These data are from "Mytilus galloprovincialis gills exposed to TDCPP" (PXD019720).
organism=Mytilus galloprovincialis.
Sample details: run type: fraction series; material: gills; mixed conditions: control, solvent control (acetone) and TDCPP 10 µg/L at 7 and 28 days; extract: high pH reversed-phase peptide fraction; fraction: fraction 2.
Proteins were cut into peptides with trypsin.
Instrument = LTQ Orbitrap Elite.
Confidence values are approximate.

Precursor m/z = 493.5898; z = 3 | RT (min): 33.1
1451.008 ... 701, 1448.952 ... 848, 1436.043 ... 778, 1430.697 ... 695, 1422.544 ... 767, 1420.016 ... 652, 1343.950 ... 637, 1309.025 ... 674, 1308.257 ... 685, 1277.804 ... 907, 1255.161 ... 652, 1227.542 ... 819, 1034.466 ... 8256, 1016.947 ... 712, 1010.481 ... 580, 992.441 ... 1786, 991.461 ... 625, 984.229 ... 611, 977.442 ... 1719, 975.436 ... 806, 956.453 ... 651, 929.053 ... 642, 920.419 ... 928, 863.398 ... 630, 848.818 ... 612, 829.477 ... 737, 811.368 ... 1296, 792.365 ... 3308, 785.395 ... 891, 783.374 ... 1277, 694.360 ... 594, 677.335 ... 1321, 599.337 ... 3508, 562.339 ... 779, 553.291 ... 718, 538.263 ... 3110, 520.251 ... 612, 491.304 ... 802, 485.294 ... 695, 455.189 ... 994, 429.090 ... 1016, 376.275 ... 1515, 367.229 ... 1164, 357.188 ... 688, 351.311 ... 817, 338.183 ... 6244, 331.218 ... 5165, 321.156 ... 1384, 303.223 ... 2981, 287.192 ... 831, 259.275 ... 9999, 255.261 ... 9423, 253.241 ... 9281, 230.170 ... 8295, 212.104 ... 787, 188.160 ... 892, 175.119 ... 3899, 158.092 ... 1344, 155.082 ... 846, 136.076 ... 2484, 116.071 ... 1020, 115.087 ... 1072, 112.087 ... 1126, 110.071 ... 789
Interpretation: (+229.16)-TPGGGADRAEYR (99%)
Mods: a TMT 6/10/11-plex tag on the N-terminus
Matched intensity: 51%
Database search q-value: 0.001
From protein: Small subunit ribosomal protein S10e (MGAL_10B009147, A0A8B6F519)
Residues: 134-145
Protein's organism: Mytilus galloprovincialis
Precursor neutral mass: 1477.748 Da
Explained peaks: 175.119 (y1 +R) | 338.183 (y2 +Y) | 538.263 (y4 +AE) | 694.360 (y5 +R) | 331.218 (b1 +(+229.16)-T) | 485.294 (b3 +PG) | 599.337 (b5 +GG) | 785.395 (b7 +AD) | 158.092 (y1-17) | 321.156 (y2-17) | 520.251 (y4-18) | 677.335 (y5-17) | 792.365 (y6-17) | 863.398 (y7-17) | 920.419 (y8-17) | 977.442 (y9-17) | 1034.466 (y10-17) | 303.223 (a1) | 155.082 (internal PG) | 212.104 (internal PGG) | 357.188 (internal RAE) | 455.189 (internal PGGGAD) | 112.087 (Imm-R-17) | 136.076 (Imm-Y) | 230.170 (intact tag)